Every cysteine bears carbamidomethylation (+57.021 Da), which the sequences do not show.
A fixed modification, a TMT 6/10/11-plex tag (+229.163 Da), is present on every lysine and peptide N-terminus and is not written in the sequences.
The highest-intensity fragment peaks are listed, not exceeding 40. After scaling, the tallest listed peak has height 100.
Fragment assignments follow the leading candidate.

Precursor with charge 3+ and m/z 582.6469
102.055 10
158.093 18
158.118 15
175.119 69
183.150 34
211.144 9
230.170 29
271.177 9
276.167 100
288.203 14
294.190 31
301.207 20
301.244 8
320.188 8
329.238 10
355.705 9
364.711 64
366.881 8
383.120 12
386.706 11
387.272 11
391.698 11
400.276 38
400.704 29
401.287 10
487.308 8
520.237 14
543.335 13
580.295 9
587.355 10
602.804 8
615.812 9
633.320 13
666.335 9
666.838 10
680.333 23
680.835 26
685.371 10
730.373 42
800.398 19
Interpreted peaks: E immonium at 102.055, y1-17 at 158.093, y1 at 175.119, intact tag at 230.170, y2-17 at 271.177, y2 at 288.203, a1 at 301.244, b1 at 329.238, y3 at 387.272, b3 at 543.335, b8^2+ at 580.295, y5 at 587.355, b9^2+ at 615.812, b10^2+ at 680.333, b10^2+ 13C at 680.835
Best candidate: VVDRDSEEAEVIR (99%)
Mods: only the fixed ones; Taxon: Mus musculus; Neutral mass: 1744.919 Da

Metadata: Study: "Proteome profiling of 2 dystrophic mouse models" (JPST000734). organism=Mus musculus. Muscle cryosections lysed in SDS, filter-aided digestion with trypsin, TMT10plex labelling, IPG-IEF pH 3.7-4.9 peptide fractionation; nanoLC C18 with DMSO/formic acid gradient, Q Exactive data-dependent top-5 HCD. Recorded for this sample: strain: C57BL/6 background; material: tibialis anterior muscle; health: mixed: healthy and Duchenne muscular dystrophy models; multiplexed genotypes: wild type, mdx, mdx52 (3 mice each); fraction: IEF fraction 27. The protein sample was treated with trypsin for digestion. Acquisition: HCD on Q Exactive.